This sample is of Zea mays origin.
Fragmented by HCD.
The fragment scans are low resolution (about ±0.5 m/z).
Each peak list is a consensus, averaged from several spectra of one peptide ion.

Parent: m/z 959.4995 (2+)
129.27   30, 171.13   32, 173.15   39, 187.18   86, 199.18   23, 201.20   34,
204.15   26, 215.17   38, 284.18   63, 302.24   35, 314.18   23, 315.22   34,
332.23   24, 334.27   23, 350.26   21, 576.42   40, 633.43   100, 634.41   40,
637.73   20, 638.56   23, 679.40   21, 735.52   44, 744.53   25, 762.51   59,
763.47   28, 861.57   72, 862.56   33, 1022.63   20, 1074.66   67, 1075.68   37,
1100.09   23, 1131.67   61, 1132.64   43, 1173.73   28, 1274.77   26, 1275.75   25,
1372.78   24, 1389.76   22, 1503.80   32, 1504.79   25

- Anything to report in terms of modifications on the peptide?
  No.

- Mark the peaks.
  y2: 204.15
y3: 332.23
y5: 576.42
y6: 633.43
y7: 762.51
y8: 861.57
y10: 1074.66
y11: 1173.73
y12: 1274.77
y12^2: 637.73
y13: 1389.76
y14: 1503.80
b2: 215.17
b3: 302.24
y1-H2O: 129.27
y3-H2O: 314.18
y3-NH3: 315.22
y7-H2O: 744.53
y13-NH3: 1372.78
b3-H2O: 284.18
a2: 187.18
y6+i: 634.41
y7+i: 763.47
y8+i: 862.56
y10+i: 1075.68
y12+i: 1275.75
y14+i: 1504.79

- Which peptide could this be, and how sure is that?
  {"TISINDTVNVVEGPFQGK": 0.99}